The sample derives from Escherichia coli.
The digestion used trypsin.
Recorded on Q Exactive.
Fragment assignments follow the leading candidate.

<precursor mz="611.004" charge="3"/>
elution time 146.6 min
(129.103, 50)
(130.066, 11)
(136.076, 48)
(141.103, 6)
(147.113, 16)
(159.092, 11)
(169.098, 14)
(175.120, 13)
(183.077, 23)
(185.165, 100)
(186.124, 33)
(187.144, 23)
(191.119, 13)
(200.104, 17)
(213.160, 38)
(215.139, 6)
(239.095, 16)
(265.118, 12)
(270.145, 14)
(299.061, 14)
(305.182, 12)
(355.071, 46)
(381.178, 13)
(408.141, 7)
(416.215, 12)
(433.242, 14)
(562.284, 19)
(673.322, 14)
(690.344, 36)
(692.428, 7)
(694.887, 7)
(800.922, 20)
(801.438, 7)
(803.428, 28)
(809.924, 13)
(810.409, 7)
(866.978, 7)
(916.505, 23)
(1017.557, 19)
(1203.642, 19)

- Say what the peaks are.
  147.113: y1 | 305.182: y3 | 433.242: y4 | 562.284: y5 | 690.344: y6 | 803.428: y7 | 916.505: y8 | 1017.557: y9 | 1203.642: y10 | 694.887: y11++ | 809.924: y13++ | 213.160: b2 | 129.103: y1-H2O | 416.215: y4-NH3 | 673.322: y6-NH3 | 800.922: y13-H2O++ | 185.165: a2 | 187.144: internal TL-CO | 215.139: internal TL | 159.092: immonium W

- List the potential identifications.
  VLETK[Carbamidomethyl]WTLLQEQGTK
Certainty: high, 85%
Other possibilities: another sequence or form [very low, 15%]

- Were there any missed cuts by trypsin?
  Count: 0.

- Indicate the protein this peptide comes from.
  Keratin, type II cytoskeletal 6A (KRT6A, P02538, Homo sapiens), residues 190 to 204.

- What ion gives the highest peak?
  Assignment for m/z 185.165: a2, i.e. the first 2 residues (VL), charge 1+, minus CO.

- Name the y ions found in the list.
  y1, y3, y4, y5, y6, y7, y8, y9, y10, y11 and y13.